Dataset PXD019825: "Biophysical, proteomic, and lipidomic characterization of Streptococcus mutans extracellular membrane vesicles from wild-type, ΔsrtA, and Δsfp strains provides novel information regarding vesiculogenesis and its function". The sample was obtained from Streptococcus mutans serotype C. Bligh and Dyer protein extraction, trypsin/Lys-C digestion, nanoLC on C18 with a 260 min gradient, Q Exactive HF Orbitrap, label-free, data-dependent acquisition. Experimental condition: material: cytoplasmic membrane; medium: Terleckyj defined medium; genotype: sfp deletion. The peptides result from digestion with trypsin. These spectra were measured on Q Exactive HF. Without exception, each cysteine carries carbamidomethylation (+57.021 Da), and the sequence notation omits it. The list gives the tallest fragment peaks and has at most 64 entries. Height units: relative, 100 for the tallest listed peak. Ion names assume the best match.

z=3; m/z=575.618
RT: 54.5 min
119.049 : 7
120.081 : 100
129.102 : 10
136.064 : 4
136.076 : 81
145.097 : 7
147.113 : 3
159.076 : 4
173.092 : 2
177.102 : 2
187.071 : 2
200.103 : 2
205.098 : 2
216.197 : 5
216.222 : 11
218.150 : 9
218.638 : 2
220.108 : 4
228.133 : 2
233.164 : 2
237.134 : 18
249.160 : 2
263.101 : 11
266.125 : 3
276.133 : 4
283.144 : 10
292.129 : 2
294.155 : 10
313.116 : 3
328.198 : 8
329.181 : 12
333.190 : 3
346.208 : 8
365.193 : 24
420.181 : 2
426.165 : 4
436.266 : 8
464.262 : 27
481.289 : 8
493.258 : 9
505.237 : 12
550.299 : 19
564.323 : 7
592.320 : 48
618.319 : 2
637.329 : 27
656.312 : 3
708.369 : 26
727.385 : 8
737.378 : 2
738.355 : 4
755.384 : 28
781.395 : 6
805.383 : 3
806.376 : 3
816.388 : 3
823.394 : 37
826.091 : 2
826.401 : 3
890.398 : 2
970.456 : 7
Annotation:
m/z 147.113: y1 +K
m/z 218.150: y2 +A
m/z 346.208: y3 +Q
m/z 550.299: y5 +GF
m/z 637.329: y6 +S
m/z 708.369: y7 +A
m/z 823.394: y8 +D
m/z 970.456: y9 +F
m/z 237.134: b2 +VH
m/z 294.155: b3 +G
m/z 365.193: b4 +A
m/z 464.262: b5 +V
m/z 592.320: b6 +Q
m/z 755.384: b7 +Y
m/z 129.102: y1-H2O
m/z 328.198: y3-H2O
m/z 329.181: y3-NH3
m/z 805.383: y8-H2O
m/z 737.378: b7-H2O
m/z 738.355: b7-NH3
m/z 436.266: a5
m/z 564.323: a6
m/z 727.385: a7
m/z 159.076: int(AS)
m/z 177.102: int(GF-CO)
m/z 187.071: int(DA)
m/z 200.103: int(QA)
m/z 205.098: int(GF)
m/z 228.133: int(VQ)
m/z 263.101: int(FD)
m/z 266.125: int(HGA)
m/z 276.133: int(FQ)
m/z 292.129: int(QY)
m/z 426.165: int(YFD)
m/z 120.081: immonium F
m/z 136.076: immonium Y
Proposed sequence: VHGAVQYFDASGFQAK - 99%
Modifications: none
Chemical formula: C79H113N21O23
Backbone bonds with an ion: 13 of 15
Neutral mass: 1723.832 Da